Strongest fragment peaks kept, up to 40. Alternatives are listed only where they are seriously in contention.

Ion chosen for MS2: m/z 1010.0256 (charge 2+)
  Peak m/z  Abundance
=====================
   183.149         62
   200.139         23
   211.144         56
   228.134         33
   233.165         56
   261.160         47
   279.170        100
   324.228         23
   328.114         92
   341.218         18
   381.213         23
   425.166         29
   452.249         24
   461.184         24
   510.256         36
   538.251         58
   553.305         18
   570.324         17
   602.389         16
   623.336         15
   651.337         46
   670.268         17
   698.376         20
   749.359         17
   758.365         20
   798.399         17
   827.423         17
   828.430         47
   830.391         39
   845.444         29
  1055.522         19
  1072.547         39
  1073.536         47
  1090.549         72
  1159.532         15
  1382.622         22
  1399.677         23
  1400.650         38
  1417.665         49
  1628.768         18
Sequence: QVLGATQFSGTPDDPIIFL (0.90)
PTMs: none | Molecular formula: C93H143N21O29 | Precursor mass error: +0.3 ppm | Bond coverage: 8 of 18 | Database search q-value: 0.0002 | Observed mass: 2018.037 Da | Peptide ends: one end was not made by the enzyme
Peak labels: 279.170 (y2); 602.389 (y5); 228.134 (b2); 341.218 (b3); 570.324 (b6); 698.376 (b7); 845.444 (b8); 1090.549 (b11); 1417.665 (b14); 261.160 (y2-18); 381.213 (b4-17); 452.249 (b5-17); 828.430 (b8-17); 1072.547 (b11-18); 1073.536 (b11-17); 200.139 (a2); 183.149 (int. PI-28); 211.144 (int. PI); 324.228 (int. PII); 328.114 (int. PDD); 425.166 (int. PDDP); 538.251 (int. PDDPI); 651.337 (int. PDDPII)

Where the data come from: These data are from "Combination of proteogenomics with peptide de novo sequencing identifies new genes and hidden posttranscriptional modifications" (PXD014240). The sample was taken from Sordaria macrospora. Experimental condition: strain: R19027 (wild type); genotype: wild type; genome: PRJNA391581; material: mycelium; time: 7 days; medium: BMM liquid medium; method: trypsin digestion, pH 8. Digest: trypsin.